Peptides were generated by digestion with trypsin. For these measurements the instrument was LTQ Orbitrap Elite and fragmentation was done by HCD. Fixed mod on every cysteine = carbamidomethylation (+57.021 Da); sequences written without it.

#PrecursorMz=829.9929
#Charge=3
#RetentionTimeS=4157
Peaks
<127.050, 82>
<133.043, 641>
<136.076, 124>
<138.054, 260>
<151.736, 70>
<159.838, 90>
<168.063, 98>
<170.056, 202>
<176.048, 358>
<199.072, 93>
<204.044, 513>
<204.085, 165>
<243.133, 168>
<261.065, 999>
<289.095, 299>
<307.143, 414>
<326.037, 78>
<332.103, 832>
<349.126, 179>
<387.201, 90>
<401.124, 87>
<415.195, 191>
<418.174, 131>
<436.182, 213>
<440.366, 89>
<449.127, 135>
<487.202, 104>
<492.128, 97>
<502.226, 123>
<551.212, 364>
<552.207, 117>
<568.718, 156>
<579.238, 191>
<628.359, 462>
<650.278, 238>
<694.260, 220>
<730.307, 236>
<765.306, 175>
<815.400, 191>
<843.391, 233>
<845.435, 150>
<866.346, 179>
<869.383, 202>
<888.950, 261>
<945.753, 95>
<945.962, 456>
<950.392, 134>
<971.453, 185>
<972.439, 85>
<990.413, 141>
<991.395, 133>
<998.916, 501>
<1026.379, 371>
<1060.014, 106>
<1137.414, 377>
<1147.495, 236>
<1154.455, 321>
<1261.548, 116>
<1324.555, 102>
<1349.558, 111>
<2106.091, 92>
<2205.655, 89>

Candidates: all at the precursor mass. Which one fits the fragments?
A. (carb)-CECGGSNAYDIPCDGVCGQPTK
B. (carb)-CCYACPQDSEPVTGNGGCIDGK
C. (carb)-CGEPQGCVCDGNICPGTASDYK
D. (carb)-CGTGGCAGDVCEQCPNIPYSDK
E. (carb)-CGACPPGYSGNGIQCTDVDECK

Answer E: (carb)-CGACPPGYSGNGIQCTDVDECK. The matched b and y ions number 1 for A, 1 for B, 2 for C, 2 for D and 15 for E.

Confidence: strong
Fragment matches: 307.143 y2 | 436.182 y3 | 551.212 y4 | 650.278 y5 | 765.306 y6 | 866.346 y7 | 1026.379 y8 | 1154.455 y9 | 1324.555 y11 | 950.392 y17++ | 998.916 y18++ | 204.044 b1 | 261.065 b2 | 332.103 b3 | 492.128 b4 | 418.174 y3-H2O | 1137.414 y9-NH3 | 568.718 y9-H2O++ | 990.413 y18-NH3++ | 176.048 a1 | 289.095 internal QC | 415.195 internal PPGY | 502.226 internal PPGYS | 133.043 immonium C(cam) | 136.076 immonium Y